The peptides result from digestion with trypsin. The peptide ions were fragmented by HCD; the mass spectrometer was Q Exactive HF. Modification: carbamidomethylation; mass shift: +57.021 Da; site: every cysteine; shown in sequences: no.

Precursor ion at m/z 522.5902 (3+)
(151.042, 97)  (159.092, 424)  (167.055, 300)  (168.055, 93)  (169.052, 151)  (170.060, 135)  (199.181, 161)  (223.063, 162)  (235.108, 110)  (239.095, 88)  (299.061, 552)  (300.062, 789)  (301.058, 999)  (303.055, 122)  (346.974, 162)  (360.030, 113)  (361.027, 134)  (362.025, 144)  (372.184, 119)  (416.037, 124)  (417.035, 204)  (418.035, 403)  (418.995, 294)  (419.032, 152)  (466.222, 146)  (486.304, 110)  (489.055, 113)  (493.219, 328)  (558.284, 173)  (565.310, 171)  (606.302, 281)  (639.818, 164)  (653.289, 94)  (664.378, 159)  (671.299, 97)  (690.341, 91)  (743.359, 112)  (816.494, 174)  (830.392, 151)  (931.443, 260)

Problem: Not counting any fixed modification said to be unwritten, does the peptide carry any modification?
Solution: No, none.

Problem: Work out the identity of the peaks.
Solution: 159.092 -> immonium W | 372.184 -> y6^2 | 466.222 -> y8^2 | 493.219 -> y4 | 558.284 -> y10^2 | 606.302 -> y5 | 639.818 -> y11^2 | 690.341 -> y12^2 | 743.359 -> y6 | 830.392 -> y7 | 931.443 -> y8

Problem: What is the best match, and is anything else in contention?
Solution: WTYAITSHLGCTR
ID confidence: 0.99

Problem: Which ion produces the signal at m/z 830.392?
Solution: The ion y7 gives the peak at m/z 830.392; it corresponds to the last 7 residues (SHLGCTR), charge 1+.

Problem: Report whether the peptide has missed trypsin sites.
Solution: None.

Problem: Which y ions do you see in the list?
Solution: y4, y5, y6, y7, y8, y10, y11 and y12.